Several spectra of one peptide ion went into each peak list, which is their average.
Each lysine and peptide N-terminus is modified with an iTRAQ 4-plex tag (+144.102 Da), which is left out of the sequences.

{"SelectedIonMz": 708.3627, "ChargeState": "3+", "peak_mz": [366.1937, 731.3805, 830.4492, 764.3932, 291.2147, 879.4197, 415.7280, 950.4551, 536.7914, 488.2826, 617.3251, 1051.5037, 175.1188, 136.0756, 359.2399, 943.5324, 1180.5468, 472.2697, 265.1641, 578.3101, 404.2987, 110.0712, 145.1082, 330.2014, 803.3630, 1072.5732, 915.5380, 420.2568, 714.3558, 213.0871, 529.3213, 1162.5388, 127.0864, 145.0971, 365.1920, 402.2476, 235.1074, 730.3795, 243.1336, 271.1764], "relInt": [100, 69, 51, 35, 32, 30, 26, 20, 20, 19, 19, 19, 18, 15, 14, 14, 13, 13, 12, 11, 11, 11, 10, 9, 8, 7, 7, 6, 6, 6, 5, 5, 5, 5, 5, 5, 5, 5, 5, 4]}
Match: LRDSDVIETADFEEAIR
Assignment confidence: secure
Not ruled out: none in contention
Elemental formula: C88[13C]3H147N24[15N]O33
Calculated mass: 2122.0664 Da
Matched intensity: 81%
Order not shown by the fragments: L1-D3, S4-D5, A15-I16
Ions assigned: y(1) = 175.1188, y(3) = 359.2399, y(4) = 488.2826, y(5) = 617.3251, y(6) = 764.3932, y(7) = 879.4197, y(8) = 950.4551, y(9) = 1051.5037, y(10) = 1180.5468, b(3) = 529.3213, b(3)²⁺ = 265.1641, b(5) = 731.3805, b(5)²⁺ = 366.1937, b(6) = 830.4492, b(6)²⁺ = 415.7280, b(7) = 943.5324, b(7)²⁺ = 472.2697, b(8) = 1072.5732, b(8)²⁺ = 536.7914, y(2)-NH3 = 271.1764, y(10)-H2O = 1162.5388, b(5)-NH3 = 714.3558, b(9)-H2O²⁺ = 578.3101, a(7) = 915.5380, int(IE) = 243.1336, tag ion = 145.1082

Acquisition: The sample is from Plasmodium falciparum. MS/MS fragmentation: HCD.